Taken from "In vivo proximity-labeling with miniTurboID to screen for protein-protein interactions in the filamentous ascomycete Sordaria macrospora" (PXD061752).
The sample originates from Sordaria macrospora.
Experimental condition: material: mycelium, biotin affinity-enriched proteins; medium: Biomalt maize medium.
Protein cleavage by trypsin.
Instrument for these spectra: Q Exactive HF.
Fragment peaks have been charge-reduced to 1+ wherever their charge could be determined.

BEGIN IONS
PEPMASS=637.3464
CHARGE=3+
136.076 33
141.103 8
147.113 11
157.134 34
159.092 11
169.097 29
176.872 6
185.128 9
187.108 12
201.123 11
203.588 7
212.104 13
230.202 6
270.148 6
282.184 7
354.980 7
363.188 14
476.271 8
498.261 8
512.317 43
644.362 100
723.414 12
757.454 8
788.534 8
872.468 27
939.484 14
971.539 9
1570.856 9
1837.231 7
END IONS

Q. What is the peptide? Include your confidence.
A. KGVNLPNTDVDLPALSEK (prob. 99%)

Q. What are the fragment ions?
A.
644.362  y_6
512.317  b_5
157.134  int(AL-CO)
169.097  b_2-NH3
872.468  y_8
939.484  b_9
363.188  y_3
212.104  int(PN)
723.414  b_7
147.113  y_1
201.123  int(LS)
185.128  int(AL)
971.539  y_9
757.454  y_7
476.271  y_4